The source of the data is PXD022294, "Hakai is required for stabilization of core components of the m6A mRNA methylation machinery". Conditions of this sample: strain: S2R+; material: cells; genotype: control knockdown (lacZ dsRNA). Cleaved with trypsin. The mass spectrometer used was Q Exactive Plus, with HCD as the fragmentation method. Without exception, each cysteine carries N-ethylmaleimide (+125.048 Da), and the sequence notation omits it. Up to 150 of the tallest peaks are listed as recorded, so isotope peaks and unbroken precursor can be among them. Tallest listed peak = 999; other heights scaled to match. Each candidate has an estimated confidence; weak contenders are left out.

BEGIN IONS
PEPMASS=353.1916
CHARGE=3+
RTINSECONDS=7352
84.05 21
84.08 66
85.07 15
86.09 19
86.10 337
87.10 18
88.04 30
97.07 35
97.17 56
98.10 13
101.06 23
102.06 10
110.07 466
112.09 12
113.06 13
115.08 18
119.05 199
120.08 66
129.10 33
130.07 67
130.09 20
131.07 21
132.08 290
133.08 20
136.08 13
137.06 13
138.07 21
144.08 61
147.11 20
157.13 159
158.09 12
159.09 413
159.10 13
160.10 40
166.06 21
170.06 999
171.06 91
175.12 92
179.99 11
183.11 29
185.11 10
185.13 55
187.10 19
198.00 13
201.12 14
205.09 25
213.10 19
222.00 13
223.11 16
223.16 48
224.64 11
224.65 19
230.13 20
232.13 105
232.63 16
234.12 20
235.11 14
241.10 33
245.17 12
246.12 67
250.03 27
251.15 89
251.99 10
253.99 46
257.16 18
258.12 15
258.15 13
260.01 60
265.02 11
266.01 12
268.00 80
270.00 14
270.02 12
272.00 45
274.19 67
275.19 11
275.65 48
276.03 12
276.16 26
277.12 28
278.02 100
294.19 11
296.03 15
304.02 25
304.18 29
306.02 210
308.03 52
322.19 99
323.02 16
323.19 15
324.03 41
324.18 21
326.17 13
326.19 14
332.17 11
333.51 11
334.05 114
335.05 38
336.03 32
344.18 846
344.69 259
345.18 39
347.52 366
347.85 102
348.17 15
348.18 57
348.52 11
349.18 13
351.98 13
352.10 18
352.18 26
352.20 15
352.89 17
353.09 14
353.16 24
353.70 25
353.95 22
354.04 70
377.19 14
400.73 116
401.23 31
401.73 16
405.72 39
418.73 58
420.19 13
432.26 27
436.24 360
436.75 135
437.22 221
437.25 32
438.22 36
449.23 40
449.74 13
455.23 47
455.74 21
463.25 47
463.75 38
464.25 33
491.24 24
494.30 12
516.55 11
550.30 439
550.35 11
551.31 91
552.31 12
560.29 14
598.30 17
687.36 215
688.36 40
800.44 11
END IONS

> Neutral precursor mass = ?
1056.553 Da, i.e. (m/z − 1.00728) × 3.

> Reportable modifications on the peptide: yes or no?
Yes, this peptide carries dioxidation on M6.

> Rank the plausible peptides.
WALHIM(+31.99)VR (confidence 0.90)

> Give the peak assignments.
86.10 = L/I immonium, 87.10 = L/I immonium isotope, 110.07 = H immonium, 112.09 = R-17 immonium, 157.13 = internal AL-28, 158.09 = y1-17, 159.09 = W immonium, 160.10 = W immonium isotope, 175.12 = y1, 185.13 = internal AL, 223.16 = internal LH-28, 230.13 = a2, 251.15 = internal LH, 257.16 = y2-17, 258.12 = b2, 274.19 = y2, 275.19 = y2 isotope, 275.65 = y4^2+, 276.16 = y4^2+ isotope, 277.12 = internal IM(+31.99), 322.19 = internal ALH, 323.19 = internal ALH isotope, 344.18 = y5^2+, 344.69 = y5^2+ isotope, 345.18 = y5^2+ 2nd isotope, 347.52 = precursor-17^3+, 347.85 = precursor-17^3+ isotope, 348.18 = precursor-17^3+ 2nd isotope, 348.52 = precursor-17^3+ 3rd isotope, 400.73 = y6^2+, 401.23 = y6^2+ isotope, 401.73 = y6^2+ 2nd isotope, 420.19 = y3-17, 436.24 = y7^2+, 436.75 = y7^2+ isotope, 437.22 = y3, 437.25 = y7^2+ 2nd isotope, 438.22 = y3 isotope, 550.30 = y4, 551.31 = y4 isotope, 552.31 = y4 2nd isotope, 687.36 = y5, 688.36 = y5 isotope, 800.44 = y6

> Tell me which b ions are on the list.
b2.

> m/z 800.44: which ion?
The identity of the m/z 800.44 peak is y6: the last 6 residues (LHIMVR), charge 1+.

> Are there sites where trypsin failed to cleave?
Count: 0.

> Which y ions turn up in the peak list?
y1, y2, y3, y4, y5, y6 and y7.